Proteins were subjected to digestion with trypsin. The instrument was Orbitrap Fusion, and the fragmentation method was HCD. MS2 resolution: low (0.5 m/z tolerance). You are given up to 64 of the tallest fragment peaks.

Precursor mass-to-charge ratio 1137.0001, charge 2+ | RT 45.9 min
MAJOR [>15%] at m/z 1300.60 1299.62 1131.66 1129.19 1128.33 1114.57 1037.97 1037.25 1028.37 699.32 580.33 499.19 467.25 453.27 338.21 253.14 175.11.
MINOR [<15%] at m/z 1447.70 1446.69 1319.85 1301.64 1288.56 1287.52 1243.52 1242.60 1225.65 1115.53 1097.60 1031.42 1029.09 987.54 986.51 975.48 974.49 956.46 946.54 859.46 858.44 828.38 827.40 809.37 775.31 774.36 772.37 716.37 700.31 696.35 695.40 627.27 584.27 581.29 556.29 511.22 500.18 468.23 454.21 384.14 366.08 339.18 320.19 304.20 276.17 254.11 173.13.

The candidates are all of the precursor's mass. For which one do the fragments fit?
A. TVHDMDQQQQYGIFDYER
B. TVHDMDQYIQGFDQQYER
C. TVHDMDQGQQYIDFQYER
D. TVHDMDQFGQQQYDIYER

Chosen: D (TVHDMDQFGQQQYDIYER). Counting the matched b and y ions gives 12 for A, 11 for B, 11 for C and 20 for D.

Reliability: 0.99
Annotated peaks: 173.13 a2 | 175.11 y1 | 304.20 y2 | 320.19 b3-H2O | 338.21 b3 | 453.27 b4 | 454.21 b4 isotope | 467.25 y3 | 468.23 y3 isotope | 556.29 a5 | 580.33 y4 | 581.29 y4 isotope | 584.27 b5 | 695.40 y5 | 696.35 y5 isotope | 699.32 b6 | 700.31 b6 isotope | 809.37 b7-H2O | 827.40 b7 | 828.38 b7 isotope | 858.44 y6 | 859.46 y6 isotope | 946.54 a8 | 956.46 b8-H2O | 974.49 b8 | 975.48 b8 isotope | 986.51 y7 | 987.54 y7 isotope | 1031.42 b9 | 1037.25 y16++ | 1097.60 y8-NH3 | 1114.57 y8 | 1115.53 y8 isotope | 1128.33 parent-H2O++ | 1225.65 y9-NH3 | 1242.60 y9 | 1243.52 y9 isotope | 1287.52 b11 | 1288.56 b11 isotope | 1299.62 y10 | 1300.60 y10 isotope | 1446.69 y11 | 1447.70 y11 isotope